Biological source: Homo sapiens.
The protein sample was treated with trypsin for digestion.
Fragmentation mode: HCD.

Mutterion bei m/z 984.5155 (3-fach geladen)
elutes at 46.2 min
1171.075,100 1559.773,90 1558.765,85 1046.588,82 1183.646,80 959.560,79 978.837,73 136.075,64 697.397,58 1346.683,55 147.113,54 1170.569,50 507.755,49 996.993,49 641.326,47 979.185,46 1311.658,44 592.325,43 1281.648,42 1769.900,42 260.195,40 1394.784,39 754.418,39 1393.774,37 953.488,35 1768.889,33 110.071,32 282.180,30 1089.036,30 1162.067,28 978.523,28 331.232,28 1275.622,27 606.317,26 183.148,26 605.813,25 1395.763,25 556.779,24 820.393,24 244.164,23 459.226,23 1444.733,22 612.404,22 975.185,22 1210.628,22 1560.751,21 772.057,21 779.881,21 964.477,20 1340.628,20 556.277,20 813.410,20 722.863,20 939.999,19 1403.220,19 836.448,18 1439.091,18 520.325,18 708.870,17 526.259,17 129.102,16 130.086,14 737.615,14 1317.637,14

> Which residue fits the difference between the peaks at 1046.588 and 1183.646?
A gap of 137.058 fits histidine (H), residue mass 137.059.

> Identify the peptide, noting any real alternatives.
[Acetyl]-YSSNVRAPPPVAYNPIHSPSYPLAALK, probability 0.99

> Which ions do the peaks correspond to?
147.113 is y1 | 260.195 is y2 | 331.232 is y3 | 612.404 is y6 | 959.560 is y9 | 1046.588 is y10 | 1183.646 is y11 | 592.325 is y11(2+) | 1393.774 is y13 | 697.397 is y13(2+) | 754.418 is y14(2+) | 820.393 is b7 | 459.226 is b8(2+) | 507.755 is b9(2+) | 556.277 is b10(2+) | 1210.628 is b11 | 605.813 is b11(2+) | 1281.648 is b12 | 641.326 is b12(2+) | 1444.733 is b13 | 722.863 is b13(2+) | 1558.765 is b14 | 779.881 is b14(2+) | 1768.889 is b16 | 953.488 is b17(2+) | 996.993 is b18(2+) | 1089.036 is b20(2+) | 1170.569 is b21(2+) | 1275.622 is b23(2+) | 1346.683 is b25(2+) | 1403.220 is b26(2+) | 129.102 is y1-H2O | 130.086 is y1-NH3 | 1162.067 is b21-NH3(2+) | 978.523 is precursor-H2O(3+) | 978.837 is precursor-NH3(3+) | 282.180 is internal-PLA | 110.071 is Imm-H | 136.075 is Imm-Y | 556.779 is b10(2+) M+1 | 606.317 is b11(2+) M+1 | 1171.075 is b21(2+) M+1 | 1394.784 is y13 M+1 | 1559.773 is b14 M+1 | 1769.900 is b16 M+1

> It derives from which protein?
Synaptopodin-2 (SYNPO2, Q9UMS6), residues 913 to 939.

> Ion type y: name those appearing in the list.
y1, y2, y3, y6, y9, y10, y11, y13 and y14.

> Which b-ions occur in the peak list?
b7, b8, b9, b10, b11, b12, b13, b14, b16, b17, b18, b20, b21, b23, b25 and b26.

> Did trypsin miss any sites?
The enzyme failed to cut after R6, giving a count of 1.